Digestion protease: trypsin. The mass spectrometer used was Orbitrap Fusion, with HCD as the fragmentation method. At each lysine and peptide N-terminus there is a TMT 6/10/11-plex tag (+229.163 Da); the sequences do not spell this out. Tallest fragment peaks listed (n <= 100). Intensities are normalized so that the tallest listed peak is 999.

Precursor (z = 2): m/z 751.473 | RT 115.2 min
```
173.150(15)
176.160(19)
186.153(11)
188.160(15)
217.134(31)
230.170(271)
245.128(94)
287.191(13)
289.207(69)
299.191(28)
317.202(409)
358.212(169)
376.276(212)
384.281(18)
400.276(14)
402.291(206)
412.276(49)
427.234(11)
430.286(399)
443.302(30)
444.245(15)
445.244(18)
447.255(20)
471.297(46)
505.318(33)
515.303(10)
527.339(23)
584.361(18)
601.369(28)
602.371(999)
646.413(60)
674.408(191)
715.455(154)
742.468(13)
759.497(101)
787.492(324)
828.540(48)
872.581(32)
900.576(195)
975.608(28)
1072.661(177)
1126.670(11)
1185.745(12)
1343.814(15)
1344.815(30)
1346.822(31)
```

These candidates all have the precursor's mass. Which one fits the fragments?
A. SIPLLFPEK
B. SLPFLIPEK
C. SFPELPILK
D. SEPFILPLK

SLPFLIPEK, labeled B.

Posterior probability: 99%
Fragment annotation: 217.134 is internal PF-28, 230.170 is whole tag, 245.128 is internal PF, 289.207 is a1, 317.202 is b1, 358.212 is internal LPF, 376.276 is y1, 402.291 is a2, 412.276 is b2-18, 430.286 is b2, 471.297 is internal LPFL, 505.318 is y2, 527.339 is b3, 584.361 is y3-18, 602.371 is y3, 646.413 is a4, 674.408 is b4, 715.455 is y4, 742.468 is precursor-18(2+), 759.497 is a5, 787.492 is b5, 828.540 is y5, 872.581 is a6, 900.576 is b6, 975.608 is y6, 1072.661 is y7, 1126.670 is b8, 1185.745 is y8